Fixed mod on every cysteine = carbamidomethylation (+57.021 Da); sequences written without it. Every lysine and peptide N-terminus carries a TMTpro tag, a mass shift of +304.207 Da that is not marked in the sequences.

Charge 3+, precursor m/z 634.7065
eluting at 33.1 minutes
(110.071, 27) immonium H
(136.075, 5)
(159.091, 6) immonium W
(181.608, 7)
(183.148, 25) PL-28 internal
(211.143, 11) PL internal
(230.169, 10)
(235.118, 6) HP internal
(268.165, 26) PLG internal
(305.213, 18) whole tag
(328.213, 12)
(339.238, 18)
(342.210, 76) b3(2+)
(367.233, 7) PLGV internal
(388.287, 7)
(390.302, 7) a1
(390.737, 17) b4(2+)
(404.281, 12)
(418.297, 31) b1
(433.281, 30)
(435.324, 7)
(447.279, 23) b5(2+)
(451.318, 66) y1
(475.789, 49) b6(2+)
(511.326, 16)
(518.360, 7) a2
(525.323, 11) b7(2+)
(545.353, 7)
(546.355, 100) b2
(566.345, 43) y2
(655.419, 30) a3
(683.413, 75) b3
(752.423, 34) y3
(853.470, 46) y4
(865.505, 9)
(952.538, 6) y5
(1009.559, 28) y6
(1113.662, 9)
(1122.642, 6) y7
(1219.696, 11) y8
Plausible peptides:
1. LQHPLGVTWDK, 0.99
Mods: only the fixed ones | Intensity explained: 84% | Bond coverage: 10 of 10 | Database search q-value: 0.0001 | Organism: Homo sapiens | Neutral mass: 1901.098 Da | Residues the ladder does not order: none

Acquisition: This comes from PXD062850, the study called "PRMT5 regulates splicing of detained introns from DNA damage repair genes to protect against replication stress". The sample was taken from Homo sapiens. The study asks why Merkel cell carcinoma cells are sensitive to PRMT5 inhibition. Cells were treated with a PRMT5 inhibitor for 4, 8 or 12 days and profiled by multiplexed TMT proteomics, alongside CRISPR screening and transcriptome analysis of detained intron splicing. Digest: trypsin. Fragment spectra were generated by HCD and measured on Orbitrap Eclipse.